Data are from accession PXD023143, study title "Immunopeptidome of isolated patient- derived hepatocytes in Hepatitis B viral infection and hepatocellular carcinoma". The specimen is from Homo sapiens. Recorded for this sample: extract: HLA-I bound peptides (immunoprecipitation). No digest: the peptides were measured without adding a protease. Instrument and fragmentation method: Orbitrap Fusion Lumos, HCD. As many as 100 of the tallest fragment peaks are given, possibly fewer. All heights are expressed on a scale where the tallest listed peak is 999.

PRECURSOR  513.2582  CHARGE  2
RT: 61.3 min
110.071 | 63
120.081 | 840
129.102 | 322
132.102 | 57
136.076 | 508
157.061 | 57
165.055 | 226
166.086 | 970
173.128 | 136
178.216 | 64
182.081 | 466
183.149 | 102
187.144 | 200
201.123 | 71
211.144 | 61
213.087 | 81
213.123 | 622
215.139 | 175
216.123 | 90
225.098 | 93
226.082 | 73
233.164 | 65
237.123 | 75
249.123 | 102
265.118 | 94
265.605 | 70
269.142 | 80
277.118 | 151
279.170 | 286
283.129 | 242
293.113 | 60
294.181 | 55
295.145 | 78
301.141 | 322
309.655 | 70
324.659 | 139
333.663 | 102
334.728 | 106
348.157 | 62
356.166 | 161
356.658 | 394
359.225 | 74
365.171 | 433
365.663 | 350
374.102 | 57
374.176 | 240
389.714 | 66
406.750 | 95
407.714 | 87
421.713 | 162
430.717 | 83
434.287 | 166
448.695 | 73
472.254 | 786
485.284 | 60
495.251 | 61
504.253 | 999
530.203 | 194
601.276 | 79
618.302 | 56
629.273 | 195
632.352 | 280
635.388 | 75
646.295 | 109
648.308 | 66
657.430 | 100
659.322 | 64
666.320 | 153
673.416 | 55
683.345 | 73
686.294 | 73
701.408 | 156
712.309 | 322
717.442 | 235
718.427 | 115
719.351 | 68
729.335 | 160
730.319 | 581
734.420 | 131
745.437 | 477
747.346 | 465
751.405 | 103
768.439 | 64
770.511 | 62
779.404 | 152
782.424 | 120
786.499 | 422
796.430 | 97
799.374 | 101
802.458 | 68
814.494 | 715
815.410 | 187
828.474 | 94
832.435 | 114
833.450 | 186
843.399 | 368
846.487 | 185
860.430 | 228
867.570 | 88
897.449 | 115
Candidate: QDM(ox)RVTLF (prob. 0.99)
Molecular formula: C44H72N12O14S
Monoisotopic mass: 1024.5012 Da
Explained intensity: 40%
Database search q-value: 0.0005
Interpreted peaks: 504.253 = parent-H2O²⁺; 166.086 = y1; 120.081 = immonium F; 730.319 = b6-NH3; 747.346 = b6; 365.171 = b6-H2O²⁺; 843.399 = b7-NH3; 365.663 = b6-NH3²⁺; 279.170 = y2; 374.176 = b6²⁺; 860.430 = b7; 629.273 = b5-NH3; 530.203 = b4-NH3; 833.450 = y7-CH4SO; 421.713 = b7-H2O²⁺; 729.335 = b6-H2O; 782.424 = y6; 718.427 = y6-CH4SO; 897.449 = y7; 832.435 = a7; 646.295 = b5; 796.430 = b7-CH4SO; 430.717 = b7²⁺; 635.388 = y5; 683.345 = b6-CH4SO; 226.082 = b2-H2O; 265.605 = b4-NH3²⁺; 719.351 = a6; 374.102 = b3-NH3; 618.302 = a5